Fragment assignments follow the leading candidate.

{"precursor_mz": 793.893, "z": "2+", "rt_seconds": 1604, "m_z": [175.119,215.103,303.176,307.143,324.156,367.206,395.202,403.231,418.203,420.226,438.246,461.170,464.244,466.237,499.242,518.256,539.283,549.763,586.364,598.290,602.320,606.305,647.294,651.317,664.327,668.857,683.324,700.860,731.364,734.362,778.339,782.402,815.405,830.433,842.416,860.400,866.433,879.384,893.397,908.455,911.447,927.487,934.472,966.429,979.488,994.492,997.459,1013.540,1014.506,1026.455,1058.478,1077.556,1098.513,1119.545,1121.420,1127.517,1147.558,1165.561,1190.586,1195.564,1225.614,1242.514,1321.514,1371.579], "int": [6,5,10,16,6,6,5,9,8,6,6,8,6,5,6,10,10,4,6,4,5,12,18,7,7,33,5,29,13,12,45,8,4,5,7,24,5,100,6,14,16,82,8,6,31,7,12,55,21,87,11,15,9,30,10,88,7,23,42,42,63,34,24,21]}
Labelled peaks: 175.119 y1+ +R, 586.364 y5+, 830.433 y7+ +ED, 927.487 y8+ +P, 464.244 y8++, 1014.506 y9+ +S, 1225.614 y11+ +PN
Best match: VFDPNSPEDNIAIR - probable, 90%
Modified residues: none | Molecular formula: C69H107N19O24 | Matched intensity: 15% | Neutral mass: 1585.771 Da | Order taken from the database: V1-D3, P4-N5, E8-D9, N10-I13

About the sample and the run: Sample organism: Polytomella sp. SAG 198.80. The proteins were cleaved with trypsin. MS used: Q Exactive HF.